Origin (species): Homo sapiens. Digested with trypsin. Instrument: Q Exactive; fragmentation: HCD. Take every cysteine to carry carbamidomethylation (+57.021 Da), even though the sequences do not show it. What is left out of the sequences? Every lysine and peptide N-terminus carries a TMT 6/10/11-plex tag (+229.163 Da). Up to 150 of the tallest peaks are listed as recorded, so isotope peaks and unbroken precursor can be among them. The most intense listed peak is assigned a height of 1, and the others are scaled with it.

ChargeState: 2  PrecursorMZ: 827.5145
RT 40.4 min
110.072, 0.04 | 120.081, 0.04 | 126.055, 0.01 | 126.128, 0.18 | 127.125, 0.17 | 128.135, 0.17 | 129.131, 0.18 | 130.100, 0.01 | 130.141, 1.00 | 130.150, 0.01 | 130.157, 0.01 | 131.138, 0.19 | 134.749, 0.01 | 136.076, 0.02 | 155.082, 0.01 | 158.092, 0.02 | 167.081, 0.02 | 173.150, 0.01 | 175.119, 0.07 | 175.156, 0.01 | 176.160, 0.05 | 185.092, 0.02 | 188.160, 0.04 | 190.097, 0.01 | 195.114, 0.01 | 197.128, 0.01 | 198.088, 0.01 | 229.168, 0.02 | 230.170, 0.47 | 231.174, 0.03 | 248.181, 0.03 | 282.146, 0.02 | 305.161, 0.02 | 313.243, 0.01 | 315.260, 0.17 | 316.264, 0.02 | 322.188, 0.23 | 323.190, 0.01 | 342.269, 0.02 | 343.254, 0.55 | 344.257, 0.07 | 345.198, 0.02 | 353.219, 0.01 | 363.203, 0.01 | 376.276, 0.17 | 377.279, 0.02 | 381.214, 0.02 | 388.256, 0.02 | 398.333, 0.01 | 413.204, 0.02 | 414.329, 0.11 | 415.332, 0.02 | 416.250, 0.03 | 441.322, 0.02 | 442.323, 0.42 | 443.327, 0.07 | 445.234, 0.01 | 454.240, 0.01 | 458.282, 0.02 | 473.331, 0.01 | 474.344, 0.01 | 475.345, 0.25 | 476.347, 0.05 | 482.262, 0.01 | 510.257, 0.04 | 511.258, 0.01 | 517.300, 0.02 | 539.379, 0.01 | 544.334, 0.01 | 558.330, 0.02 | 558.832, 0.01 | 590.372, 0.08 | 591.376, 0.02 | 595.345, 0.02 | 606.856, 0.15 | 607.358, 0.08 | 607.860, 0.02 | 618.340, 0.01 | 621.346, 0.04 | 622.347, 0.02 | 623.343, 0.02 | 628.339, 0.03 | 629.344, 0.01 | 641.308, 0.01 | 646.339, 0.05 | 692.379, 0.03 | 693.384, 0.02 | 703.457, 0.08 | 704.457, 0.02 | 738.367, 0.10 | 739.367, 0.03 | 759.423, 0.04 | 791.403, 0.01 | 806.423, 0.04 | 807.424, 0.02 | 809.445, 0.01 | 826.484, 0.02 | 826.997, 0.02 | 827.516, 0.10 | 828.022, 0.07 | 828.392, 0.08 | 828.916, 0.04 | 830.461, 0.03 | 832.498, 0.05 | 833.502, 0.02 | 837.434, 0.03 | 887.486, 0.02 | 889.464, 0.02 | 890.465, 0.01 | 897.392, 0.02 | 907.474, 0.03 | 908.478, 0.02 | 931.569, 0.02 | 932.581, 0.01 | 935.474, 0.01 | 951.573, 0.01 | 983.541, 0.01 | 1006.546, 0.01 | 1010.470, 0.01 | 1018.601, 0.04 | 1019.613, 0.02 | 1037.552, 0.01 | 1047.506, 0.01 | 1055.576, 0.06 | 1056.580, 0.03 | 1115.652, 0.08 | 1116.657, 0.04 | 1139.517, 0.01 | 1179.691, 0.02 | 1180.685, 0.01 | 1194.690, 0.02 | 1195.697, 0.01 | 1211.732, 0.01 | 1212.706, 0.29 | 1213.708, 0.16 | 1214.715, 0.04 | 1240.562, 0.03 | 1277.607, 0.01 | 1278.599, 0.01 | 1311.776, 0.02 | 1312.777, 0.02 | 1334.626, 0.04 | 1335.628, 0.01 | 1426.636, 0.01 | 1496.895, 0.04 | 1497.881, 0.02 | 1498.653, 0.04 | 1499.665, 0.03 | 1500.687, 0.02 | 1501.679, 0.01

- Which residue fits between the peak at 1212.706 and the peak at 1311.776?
  The spacing comes out at 99.070. That corresponds to valine (V), residue mass 99.068.

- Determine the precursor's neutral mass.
  A neutral mass of 1653.014 Da follows from (m/z − 1.00728) × 2.

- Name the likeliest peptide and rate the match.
  LVPPSVELDVK 99%

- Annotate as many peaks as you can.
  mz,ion
130.141,tag reporter
343.254,b1
230.170,cleaved tag
442.323,b2
1212.706,y9
475.345,y2
131.138,tag reporter
129.131,tag reporter
126.128,tag reporter
315.260,a1
128.135,tag reporter
376.276,y1
127.125,tag reporter
1213.708,y9 M+1
606.856,y9(2+)
414.329,a2
827.516,precursor(2+)
1115.652,y8
590.372,y3
607.358,y9(2+) M+1
703.457,y4
443.327,b2 M+1
828.022,precursor(2+) M+1
344.257,b1 M+1
832.498,y5
476.347,y2 M+1
1018.601,y7
510.257,internal PPSVE
1116.657,y8 M+1
1214.715,y9 M+2
231.174,cleaved tag M+1
1311.776,y10
623.343,internal PPSVEL
381.214,internal VPPS
558.330,y8(2+)
282.146,internal PPS
377.279,y1 M+1
1179.691,b9
931.569,y6
704.457,y4 M+1
1194.690,y9-H2O
833.502,y5 M+1
415.332,a2 M+1
1019.613,y7 M+1
591.376,y3 M+1
607.860,y9(2+) M+2
413.204,internal PSVE
1312.777,y10 M+1
316.264,a1 M+1
185.092,internal PS
167.081,internal PS-H2O
1180.685,b9 M+1
951.573,b7
1195.697,y9-H2O M+1
539.379,b3
197.128,internal VP
558.832,y8(2+) M+1
195.114,internal PP
511.258,internal PPSVE M+1
Probable second peptide in the scan: WTELAGCTADFR (2+, m/z 828.41): y1 175.119, y2 322.188, b2 517.300, b3 646.339, b4 759.423, b5 830.461, b6 887.486, y8 897.392, y9 1010.470, y10 1139.517, y11 1240.562, b10 1334.626